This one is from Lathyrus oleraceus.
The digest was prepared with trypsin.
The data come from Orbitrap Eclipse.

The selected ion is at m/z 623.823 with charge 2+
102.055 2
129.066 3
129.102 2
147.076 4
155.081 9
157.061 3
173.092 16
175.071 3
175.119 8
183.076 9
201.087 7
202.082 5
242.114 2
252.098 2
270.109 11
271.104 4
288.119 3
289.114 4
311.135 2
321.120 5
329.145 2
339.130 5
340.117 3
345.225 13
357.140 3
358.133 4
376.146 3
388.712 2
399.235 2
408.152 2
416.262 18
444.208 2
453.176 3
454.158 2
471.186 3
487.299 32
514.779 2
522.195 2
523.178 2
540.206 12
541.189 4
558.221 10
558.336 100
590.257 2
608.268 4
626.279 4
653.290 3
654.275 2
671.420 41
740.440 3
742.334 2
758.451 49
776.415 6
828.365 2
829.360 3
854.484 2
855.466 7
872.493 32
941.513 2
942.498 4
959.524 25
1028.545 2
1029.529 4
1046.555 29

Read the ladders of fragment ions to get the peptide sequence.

Neutral mass 1245.631 Da (precursor m/z 623.823, 2+).

y series, C-terminal end first, starting from the mass of water plus a proton (19.018):
y1 175.119: +156.101 = R
y3 345.225: +170.106 = a gap that fits A + V, or G + L/I (order open)
y4 416.262: +71.037 = A
y5 487.299: +71.037 = A
y6 558.336: +71.037 = A
y7 671.420: +113.084 = L/I
y8 758.451: +87.031 = S
y9 872.493: +114.042 = N
y10 959.524: +87.031 = S
y11 1046.555: +87.031 = S
Difference between MH+ and the last y ion: 200.08 = a gap that fits A + E (order open)

Reading the b ions from the N-terminus, with a proton (1.007) as the start:
b2 201.087: +200.080 = a gap that fits A + E (order open)
b3 288.119: +87.032 = S

What the steps support is [gap 200.080]SSNSLAAA[gap 170.106]R; they leave the rest open. Any L could be I.

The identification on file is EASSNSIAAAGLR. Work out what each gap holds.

EA accounts for the 200.080 gap (calc. 200.080).
GL accounts for the 170.106 gap (calc. 170.106).
Calculated mass 1245.631 Da; observed 1245.631 Da.

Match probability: 0.99
What each peak is: 102.055 a1+ | 129.066 int AG | 147.076 int SS-CO | 157.061 int SS-H2O | 173.092 a2+ | 175.071 int SS | 175.119 y1+ | 183.076 b2-H2O+ | 201.087 b2+ | 202.082 int SN | 270.109 b3-H2O+ | 271.104 int SSN-H2O | 288.119 b3+ | 289.114 int SSN | 345.225 y3+ | 357.140 b4-H2O+ | 376.146 int SSNS | 399.235 y4-NH3+ | 416.262 y4+ | 471.186 b5-H2O+ | 487.299 y5+ | 514.779 y11-H2O++ | 558.221 b6-H2O+ | 558.336 y6+ | 671.420 y7+ | 740.440 y8-H2O+ | 742.334 b8-H2O+ | 758.451 y8+ | 854.484 y9-H2O+ | 855.466 y9-NH3+ | 872.493 y9+ | 941.513 y10-H2O+ | 942.498 y10-NH3+ | 959.524 y10+ | 1028.545 y11-H2O+ | 1029.529 y11-NH3+ | 1046.555 y11+